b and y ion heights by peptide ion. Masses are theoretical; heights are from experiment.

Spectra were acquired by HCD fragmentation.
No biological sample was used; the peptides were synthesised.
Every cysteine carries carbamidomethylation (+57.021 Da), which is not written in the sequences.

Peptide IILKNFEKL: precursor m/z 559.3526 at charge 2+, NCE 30
"132.102","5" y1
"227.175","72" b2
"260.197","29" y2
"340.259","6" b3
"389.239","4" y3
"389.727","6" y6++
"446.269","37" y7++
"468.354","3" b4
"493.805","7" b8++
"502.811","60" y8++
"536.308","7" y4
"582.397","5" b5
"650.351","22" y5
"729.466","5" b6
"778.446","41" y6
"858.508","23" b7
"891.530","100" y7
"986.603","3" b8
"1004.614","15" y8

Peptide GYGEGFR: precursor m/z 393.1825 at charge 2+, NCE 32
"175.119","13" y1
"221.092","9" b2
"278.114","2" b3
"322.187","2" y2
"379.209","27" y3
"508.251","8" y4
"565.273","100" y5

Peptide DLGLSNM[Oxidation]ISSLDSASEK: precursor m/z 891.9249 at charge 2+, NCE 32
"147.113","10" y1
"229.118","38" b2
"276.155","6" y2
"286.140","100" b3
"363.187","25" y3
"399.224","11" b4
"434.225","12" y4
"486.256","7" b5
"521.257","32" y5
"592.279","2" y11++
"600.299","2" b6
"636.284","28" y6
"649.301","2" y12++
"747.334","7" b7
"749.368","15" y7
"836.400","30" y8
"860.418","6" b8
"923.432","91" y9
"1036.516","38" y10
"1183.551","11" y11
"1297.594","12" y12
"1384.626","21" y13
"1554.732","2" y15

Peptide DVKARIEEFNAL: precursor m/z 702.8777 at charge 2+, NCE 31
"132.102","27" y1
"203.139","40" y2
"215.103","22" b2
"317.182","12" y3
"414.235","9" b4
"471.256","19" b8++
"544.790","39" b9++
"570.336","9" b5
"593.293","26" y5
"595.830","19" y10++
"601.812","100" b10++
"637.330","71" b11++
"645.364","6" y11++
"683.420","7" b6
"812.462","28" b7
"941.505","37" b8
"991.521","6" y8
"1062.558","20" y9
"1088.573","40" b9
"1190.653","10" y10
"1202.616","35" b10
"1273.654","9" b11

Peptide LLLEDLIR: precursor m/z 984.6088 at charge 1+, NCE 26
"175.119","50" y1
"227.175","6" b2
"288.203","5" y2
"401.287","100" y3
"516.314","53" y4
"584.329","27" b5
"697.413","37" b6
"810.497","13" b7

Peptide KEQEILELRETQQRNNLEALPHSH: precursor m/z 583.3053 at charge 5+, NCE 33
"156.077","100" y1
"190.587","3" y3++
"239.114","58" y4++
"243.109","57" y2
"258.145","5" b2
"295.656","2" y5++
"380.168","26" y3
"386.203","2" b3
"477.220","90" y4
"509.259","4" y9++
"515.246","7" b4
"566.281","5" y10++
"590.305","3" y5
"628.330","8" b5
"632.669","5" b15+++
"634.846","2" b10++
"644.331","2" y11++
"661.342","16" y6
"670.684","64" b16+++
"681.688","1" y17+++
"708.378","24" b17+++
"724.702","2" y18+++
"749.399","3" b12++
"751.393","60" b18+++
"762.396","4" y19+++
"772.390","3" y13++
"775.072","41" b19+++
"790.384","4" y7
"812.766","2" b20+++
"813.428","7" b13++
"870.457","6" b7
"1126.585","6" b18++
"1162.104","3" b19++

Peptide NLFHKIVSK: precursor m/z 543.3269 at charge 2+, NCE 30
"147.113","26" y1
"228.134","53" b2
"234.145","59" y2
"333.213","22" y3
"356.229","16" y6++
"375.203","20" b3
"429.763","76" y7++
"446.297","19" y4
"486.305","28" y8++
"512.262","19" b4
"574.392","28" y5
"640.357","19" b5
"711.451","65" y6
"753.441","25" b6
"852.509","39" b7
"858.520","100" y7
"939.541","13" b8

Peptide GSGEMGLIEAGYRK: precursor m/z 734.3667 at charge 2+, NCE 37
"145.061","14" b2
"147.113","3" y1
"202.082","12" b3
"303.214","8" y2
"331.125","29" b4
"418.735","4" y7++
"462.165","6" b5
"475.277","1" y8++
"503.788","5" y9++
"519.187","5" b6
"523.299","30" y4
"594.336","74" y5
"632.271","4" b7
"662.340","2" y12++
"723.378","86" y6
"836.462","88" y7
"949.547","26" y8
"1006.568","100" y9
"1137.609","41" y10
"1266.651","3" y11
"1323.673","4" y12

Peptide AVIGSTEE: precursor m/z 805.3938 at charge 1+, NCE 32
"171.113","100" b2
"277.103","52" y2
"284.197","25" b3
"341.218","50" b4
"378.151","54" y3
"465.183","16" y4
"522.204","23" y5
"635.288","56" y6

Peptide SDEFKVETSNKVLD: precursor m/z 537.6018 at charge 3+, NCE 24
"134.045","57" y1
"203.066","79" b2
"247.129","23" y2
"332.109","17" b3
"338.187","4" y6++
"346.197","3" y3
"388.711","5" y7++
"418.195","9" b7++
"468.719","5" b8++
"474.292","3" y4
"479.177","7" b4
"566.814","15" y10++
"588.335","16" y5
"633.304","8" b11++
"640.348","55" y11++
"675.367","21" y6
"682.838","30" b12++
"704.870","100" y12++
"706.341","7" b6
"739.380","25" b13++
"762.383","33" y13++
"776.415","19" y7
"835.383","13" b7
"905.457","10" y8
"1004.526","5" y9

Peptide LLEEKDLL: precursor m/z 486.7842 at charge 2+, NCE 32
"132.102","36" y1
"227.175","62" b2
"245.186","8" y2
"356.218","3" b3
"364.695","2" b6++
"430.242","5" y7++
"488.308","44" y4
"613.356","3" b5
"617.350","40" y5
"728.383","100" b6
"746.393","87" y6
"841.467","15" b7
"859.477","38" y7

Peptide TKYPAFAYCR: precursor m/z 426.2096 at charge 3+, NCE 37
"175.119","47" y1
"230.150","25" b2
"249.610","3" y3++
"281.155","1" b5++
"335.150","47" y2
"393.213","40" b3
"490.266","10" b4
"498.213","93" y3
"561.303","18" b5
"569.250","100" y4
"708.372","4" b6
"716.318","31" y5
"787.356","7" y6
"884.408","3" y7